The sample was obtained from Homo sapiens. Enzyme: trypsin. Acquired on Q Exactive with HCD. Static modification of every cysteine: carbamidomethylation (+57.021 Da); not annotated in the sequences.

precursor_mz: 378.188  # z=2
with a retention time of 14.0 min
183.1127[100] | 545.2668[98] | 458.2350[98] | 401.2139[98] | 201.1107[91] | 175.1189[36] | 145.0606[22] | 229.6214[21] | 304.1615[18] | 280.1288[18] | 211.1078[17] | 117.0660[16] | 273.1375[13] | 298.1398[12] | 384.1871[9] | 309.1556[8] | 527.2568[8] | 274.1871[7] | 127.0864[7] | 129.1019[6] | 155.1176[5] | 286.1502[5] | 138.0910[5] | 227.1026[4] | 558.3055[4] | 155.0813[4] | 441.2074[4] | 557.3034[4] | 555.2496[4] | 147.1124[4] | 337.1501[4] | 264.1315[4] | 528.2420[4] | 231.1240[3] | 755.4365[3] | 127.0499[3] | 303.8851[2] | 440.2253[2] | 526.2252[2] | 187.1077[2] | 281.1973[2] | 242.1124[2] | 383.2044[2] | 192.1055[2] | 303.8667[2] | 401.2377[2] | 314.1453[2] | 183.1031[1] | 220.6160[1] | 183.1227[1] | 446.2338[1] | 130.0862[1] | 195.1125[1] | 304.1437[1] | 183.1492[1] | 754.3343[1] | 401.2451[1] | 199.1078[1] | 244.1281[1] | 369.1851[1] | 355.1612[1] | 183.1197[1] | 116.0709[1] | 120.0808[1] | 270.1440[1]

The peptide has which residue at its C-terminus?
That is arginine (R).

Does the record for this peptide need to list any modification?
Yes. Present: cyclisation to pyroglutamate on the N-terminus.

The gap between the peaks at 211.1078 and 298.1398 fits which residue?
gap=87.0320; residue=serine (S); residue mass=87.0320

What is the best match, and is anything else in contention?
1. (pyro)-QVSGPER (99%)

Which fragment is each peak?
117.0660 = internal SG-CO, 127.0499 = internal SG-H2O, 127.0864 = internal GP-CO, 145.0606 = internal SG, 155.0813 = internal GP, 175.1189 = y1, 183.1127 = a2, 187.1077 = internal VS, 199.1078 = internal PE-CO, 211.1078 = b2, 220.6160 = y4-H2O^2+, 227.1026 = internal PE, 229.6214 = y4^2+, 242.1124 = internal SGP, 244.1281 = internal VSG, 264.1315 = y5-H2O^2+, 270.1440 = a3, 273.1375 = y5^2+, 280.1288 = b3-H2O, 286.1502 = y2-H2O, 298.1398 = b3, 304.1615 = y2, 337.1501 = b4-H2O, 355.1612 = b4, 369.1851 = precursor-H2O^2+, 383.2044 = y3-H2O, 384.1871 = y3-NH3, 401.2139 = y3, 440.2253 = y4-H2O, 441.2074 = y4-NH3, 458.2350 = y4, 527.2568 = y5-H2O, 528.2420 = y5-NH3, 545.2668 = y5

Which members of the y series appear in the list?
y1, y2, y3, y4 and y5.